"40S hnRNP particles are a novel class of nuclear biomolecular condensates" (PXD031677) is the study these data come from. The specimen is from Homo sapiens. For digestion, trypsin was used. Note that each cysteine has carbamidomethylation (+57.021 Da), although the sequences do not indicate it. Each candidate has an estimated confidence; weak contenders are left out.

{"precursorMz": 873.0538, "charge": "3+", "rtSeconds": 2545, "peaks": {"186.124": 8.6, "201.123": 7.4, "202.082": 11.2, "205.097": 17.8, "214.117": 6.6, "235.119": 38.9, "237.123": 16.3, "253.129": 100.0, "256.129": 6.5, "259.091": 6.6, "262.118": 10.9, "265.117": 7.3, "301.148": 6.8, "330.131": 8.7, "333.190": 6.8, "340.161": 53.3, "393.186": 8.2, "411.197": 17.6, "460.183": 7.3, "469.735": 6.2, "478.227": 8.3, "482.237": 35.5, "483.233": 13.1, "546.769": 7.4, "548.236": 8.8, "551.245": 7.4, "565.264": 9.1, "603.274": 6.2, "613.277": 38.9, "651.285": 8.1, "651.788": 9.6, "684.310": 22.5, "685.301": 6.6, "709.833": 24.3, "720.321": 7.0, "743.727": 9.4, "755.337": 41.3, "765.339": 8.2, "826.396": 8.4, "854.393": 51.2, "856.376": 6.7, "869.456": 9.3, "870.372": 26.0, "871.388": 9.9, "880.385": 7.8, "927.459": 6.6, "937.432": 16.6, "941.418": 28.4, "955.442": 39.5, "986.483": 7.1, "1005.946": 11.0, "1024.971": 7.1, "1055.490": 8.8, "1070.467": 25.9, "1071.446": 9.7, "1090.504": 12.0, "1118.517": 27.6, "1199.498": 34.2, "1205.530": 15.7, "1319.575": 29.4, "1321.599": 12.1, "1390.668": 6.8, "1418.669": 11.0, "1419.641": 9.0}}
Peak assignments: 253.129 -> y2 +PH, 340.161 -> y3 +S, 411.197 -> y4 +A, 482.237 -> y5 +A, 613.277 -> y6 +M, 684.310 -> y7 +A, 870.372 -> y9 +DA, 941.418 -> y10 +A, 1070.467 -> y11 +E, 1199.498 -> y12 +E, 551.245 -> b4, 755.337 -> b6 +GF, 854.393 -> b7 +V, 955.442 -> b8 +T, 478.227 -> b8++, 1118.517 -> b9 +Y, 1205.530 -> b10 +S, 603.274 -> b10++, 1319.575 -> b11 +N, 1418.669 -> b12 +V, 709.833 -> b12++, 235.119 -> y2-H2O, 393.186 -> y4-H2O, 1024.971 -> y20-H2O++, 937.432 -> b8-H2O, 651.285 -> b11-H2O++, 651.788 -> b11-NH3++, 765.339 -> b13-H2O++, 186.124 -> internal-NV-CO, 201.123 -> internal-VT, 202.082 -> internal-SN, 205.097 -> internal-FG, 214.117 -> internal-NV, 237.123 -> internal-TY-CO, 256.129 -> internal-ASP, 259.091 -> internal-EE, 265.117 -> internal-TY, 330.131 -> internal-EEA
Possible peptides:
1) SRCFGFVTYSNVEEADAAMAASPH - 0.99
Mods: only the fixed ones
Formula: C112H165N31O38S2
Monoisotopic mass: 2616.1373 Da
Matched intensity: 79%
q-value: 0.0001
Protein: Heterogeneous nuclear ribonucleoprotein A0 (HNRNPA0, Q13151)
Residues: 47-70
Protein's organism: Homo sapiens
Precursor neutral mass: 2616.140 Da
Specificity: one end was not made by the enzyme
Order not shown by the fragments: S1-F4, G5-F6, D16-A17, P23-H24